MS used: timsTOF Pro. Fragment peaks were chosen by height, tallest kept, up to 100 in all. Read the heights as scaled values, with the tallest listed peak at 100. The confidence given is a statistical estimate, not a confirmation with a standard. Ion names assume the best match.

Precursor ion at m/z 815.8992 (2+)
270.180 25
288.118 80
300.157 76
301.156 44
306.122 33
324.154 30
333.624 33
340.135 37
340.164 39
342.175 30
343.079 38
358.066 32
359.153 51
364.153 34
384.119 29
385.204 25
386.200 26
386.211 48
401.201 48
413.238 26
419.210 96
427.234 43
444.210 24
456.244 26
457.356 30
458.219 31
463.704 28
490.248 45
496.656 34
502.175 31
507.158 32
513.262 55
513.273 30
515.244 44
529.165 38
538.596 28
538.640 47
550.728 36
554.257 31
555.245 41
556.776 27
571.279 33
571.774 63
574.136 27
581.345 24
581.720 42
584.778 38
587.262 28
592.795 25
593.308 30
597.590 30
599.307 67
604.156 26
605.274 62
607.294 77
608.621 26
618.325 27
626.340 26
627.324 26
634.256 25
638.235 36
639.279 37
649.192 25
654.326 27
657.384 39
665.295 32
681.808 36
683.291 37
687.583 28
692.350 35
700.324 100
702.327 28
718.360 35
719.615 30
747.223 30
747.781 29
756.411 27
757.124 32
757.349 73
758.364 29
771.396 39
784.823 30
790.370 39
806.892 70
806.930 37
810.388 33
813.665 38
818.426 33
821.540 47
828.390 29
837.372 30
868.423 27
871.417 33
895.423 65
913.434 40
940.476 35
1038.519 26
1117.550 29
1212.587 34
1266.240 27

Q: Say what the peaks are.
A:
m/z 419.21: y4
m/z 490.25: y5
m/z 605.27: y6
m/z 718.36: y7
m/z 386.20: b4
m/z 515.24: b5
m/z 700.32: b7
m/z 757.35: b8
m/z 913.43: b10
m/z 1212.59: b13
m/z 288.12: y3-H2O
m/z 401.20: y4-H2O
m/z 587.26: y6-H2O
m/z 554.26: b6-H2O
m/z 555.25: b6-NH3
m/z 683.29: b7-NH3
m/z 895.42: b10-H2O
m/z 806.89: prec-H2O++
m/z 270.18: int GVL
m/z 300.16: int LDA
m/z 342.18: int QGGV
m/z 359.15: int TQE
m/z 385.20: int GVLD
m/z 413.24: int LDAI

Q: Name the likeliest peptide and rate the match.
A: GVTQEGQGGVLDAIGET (0.99)